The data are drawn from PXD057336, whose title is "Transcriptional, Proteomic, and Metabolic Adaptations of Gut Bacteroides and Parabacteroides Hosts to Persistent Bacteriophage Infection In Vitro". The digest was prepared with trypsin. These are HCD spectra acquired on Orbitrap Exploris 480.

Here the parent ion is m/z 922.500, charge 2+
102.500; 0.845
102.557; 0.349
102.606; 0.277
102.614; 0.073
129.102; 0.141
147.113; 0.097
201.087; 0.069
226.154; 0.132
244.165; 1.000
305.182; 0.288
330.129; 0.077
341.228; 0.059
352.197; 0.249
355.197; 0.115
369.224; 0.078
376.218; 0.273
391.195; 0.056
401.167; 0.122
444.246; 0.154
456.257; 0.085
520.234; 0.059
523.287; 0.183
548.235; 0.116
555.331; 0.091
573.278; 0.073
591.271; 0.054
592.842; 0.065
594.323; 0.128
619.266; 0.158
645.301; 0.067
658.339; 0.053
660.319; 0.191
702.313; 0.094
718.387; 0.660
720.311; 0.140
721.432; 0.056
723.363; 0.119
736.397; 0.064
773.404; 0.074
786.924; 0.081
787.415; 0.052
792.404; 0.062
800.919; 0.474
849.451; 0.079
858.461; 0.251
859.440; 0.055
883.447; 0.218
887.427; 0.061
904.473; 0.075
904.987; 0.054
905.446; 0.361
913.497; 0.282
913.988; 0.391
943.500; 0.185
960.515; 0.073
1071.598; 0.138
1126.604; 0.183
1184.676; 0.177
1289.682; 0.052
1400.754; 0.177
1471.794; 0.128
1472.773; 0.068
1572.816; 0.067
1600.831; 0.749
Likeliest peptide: AIRDVYPQKISEAEPK (confidence 99%)
Intensity explained: 54%
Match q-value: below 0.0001
Measured neutral mass: 1842.985 Da
Annotated peaks: 129.102 y1-H2O, 147.113 y1, 201.087 internal EA, 226.154 y2-H2O, 244.165 y2, 330.129 internal EAE, 341.228 b3, 355.197 y3-H2O, 444.246 y4, 456.257 b4, 555.331 b5, 592.842 b10²⁺, 660.319 y6, 718.387 b6, 736.397 b13²⁺, 773.404 y7, 792.404 b14-NH3²⁺, 800.919 b14²⁺, 849.451 b15²⁺, 913.497 parent-H2O²⁺, 913.988 parent-NH3²⁺, 943.500 b8, 1071.598 b9, 1126.604 y10, 1184.676 b10, 1289.682 y11, 1400.754 b12, 1471.794 b13, 1600.831 b14